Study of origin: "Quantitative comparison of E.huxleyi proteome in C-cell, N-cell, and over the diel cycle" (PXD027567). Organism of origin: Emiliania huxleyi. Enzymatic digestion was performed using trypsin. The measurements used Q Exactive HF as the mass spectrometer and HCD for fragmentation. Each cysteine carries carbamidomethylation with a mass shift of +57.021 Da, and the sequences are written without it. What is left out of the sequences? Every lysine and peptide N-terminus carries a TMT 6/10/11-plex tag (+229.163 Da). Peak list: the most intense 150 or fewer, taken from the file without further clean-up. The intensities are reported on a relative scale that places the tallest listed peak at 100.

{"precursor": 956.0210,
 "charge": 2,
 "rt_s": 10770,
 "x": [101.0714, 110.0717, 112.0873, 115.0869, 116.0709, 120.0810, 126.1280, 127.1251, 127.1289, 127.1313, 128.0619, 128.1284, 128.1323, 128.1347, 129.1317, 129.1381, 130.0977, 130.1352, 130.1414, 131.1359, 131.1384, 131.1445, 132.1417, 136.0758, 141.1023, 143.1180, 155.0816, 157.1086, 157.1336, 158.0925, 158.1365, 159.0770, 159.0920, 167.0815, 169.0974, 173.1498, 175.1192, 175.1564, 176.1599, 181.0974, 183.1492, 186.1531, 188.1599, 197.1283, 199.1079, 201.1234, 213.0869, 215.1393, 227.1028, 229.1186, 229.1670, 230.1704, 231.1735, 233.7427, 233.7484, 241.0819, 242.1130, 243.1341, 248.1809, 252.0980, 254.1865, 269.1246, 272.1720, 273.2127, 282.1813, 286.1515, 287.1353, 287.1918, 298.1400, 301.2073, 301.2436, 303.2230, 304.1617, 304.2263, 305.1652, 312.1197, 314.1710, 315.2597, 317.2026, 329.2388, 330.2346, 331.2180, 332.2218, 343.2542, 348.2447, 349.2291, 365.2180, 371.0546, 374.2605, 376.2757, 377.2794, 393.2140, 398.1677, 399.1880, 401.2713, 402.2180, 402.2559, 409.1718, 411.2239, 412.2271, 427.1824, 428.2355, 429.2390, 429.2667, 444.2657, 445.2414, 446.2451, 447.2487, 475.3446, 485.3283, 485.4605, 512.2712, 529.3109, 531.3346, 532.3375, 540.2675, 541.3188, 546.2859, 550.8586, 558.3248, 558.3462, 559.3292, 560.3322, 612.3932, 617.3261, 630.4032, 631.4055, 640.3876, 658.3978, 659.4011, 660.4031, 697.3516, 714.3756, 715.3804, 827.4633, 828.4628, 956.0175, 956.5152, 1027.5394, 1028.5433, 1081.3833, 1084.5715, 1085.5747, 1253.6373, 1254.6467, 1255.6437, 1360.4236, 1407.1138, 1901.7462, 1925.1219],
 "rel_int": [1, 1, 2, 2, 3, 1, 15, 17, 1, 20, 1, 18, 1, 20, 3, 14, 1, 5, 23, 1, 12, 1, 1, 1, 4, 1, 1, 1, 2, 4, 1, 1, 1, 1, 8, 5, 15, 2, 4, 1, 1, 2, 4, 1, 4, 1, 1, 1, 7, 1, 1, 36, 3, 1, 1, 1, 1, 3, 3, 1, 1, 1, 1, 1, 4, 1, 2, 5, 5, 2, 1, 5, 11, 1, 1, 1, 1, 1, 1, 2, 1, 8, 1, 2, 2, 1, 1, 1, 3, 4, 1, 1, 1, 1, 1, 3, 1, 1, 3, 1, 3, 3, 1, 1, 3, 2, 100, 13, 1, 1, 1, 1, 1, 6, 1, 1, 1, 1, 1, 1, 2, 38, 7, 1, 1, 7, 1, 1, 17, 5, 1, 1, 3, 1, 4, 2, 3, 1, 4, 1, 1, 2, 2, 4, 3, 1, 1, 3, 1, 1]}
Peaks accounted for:
y1 +R: 175.1192
y2 +E: 304.1617
y4 +IE: 546.2859
y5 +A: 617.3261
y6 +P: 714.3756
y7 +L: 827.4633
y9 +AE: 1027.5394
y11 +PE: 1253.6373
b1 +T: 331.2180
b2 +D: 446.2451
b3 +L: 559.3292
b4 +V: 658.3978
b8: 1084.5715
y1-H2O: 157.1086
y1-NH3: 158.0925
y2-H2O: 286.1515
y2-NH3: 287.1353
y6-NH3: 697.3516
b2-H2O: 428.2355
b3-H2O: 541.3188
b4-H2O: 640.3876
a1: 303.2230
a3: 531.3346
a4: 630.4032
prec++: 956.0175
internal PA-CO: 141.1023
internal PA: 169.0974
internal VP: 197.1283
internal PE-CO: 199.1079
internal DL-CO: 201.1234
internal EL-CO: 215.1393
internal PE: 227.1028
internal DL: 229.1186
internal EL: 243.1341
internal LPA: 282.1813
internal PEA: 298.1400
internal AEL: 314.1710
internal AELP: 411.2239
internal PEAE: 427.1824
internal PEAEL: 540.2675
immonium R-NH3: 112.0873
intact tag: 230.1704
reporter: 126.1280
reporter: 127.1251
reporter: 127.1289
reporter: 127.1313
reporter: 128.1284
reporter: 128.1323
reporter: 128.1347
reporter: 129.1317
reporter: 129.1381
reporter: 130.1352
reporter: 130.1414
reporter: 131.1359
reporter: 131.1384
reporter: 131.1445
reporter isotope: 132.1417
intact tag isotope: 231.1735
a1 isotope: 304.2263
y2 isotope: 305.1652
b1 isotope: 332.2218
internal AELP isotope: 412.2271
b2-H2O isotope: 429.2390
b2 isotope: 447.2487
a3 isotope: 532.3375
b3 isotope: 560.3322
a4 isotope: 631.4055
b4 isotope: 659.4011
b4 2nd isotope: 660.4031
y6 isotope: 715.3804
y7 isotope: 828.4628
prec++ isotope: 956.5152
y9 isotope: 1028.5433
b8 isotope: 1085.5747
y11 isotope: 1254.6467
y11 2nd isotope: 1255.6437
Peptide call: TDLVPEAELPAIEER
Confidence in the match: high
Modified residues: only the fixed ones
Error: +3.9 ppm
Species: Emiliania huxleyi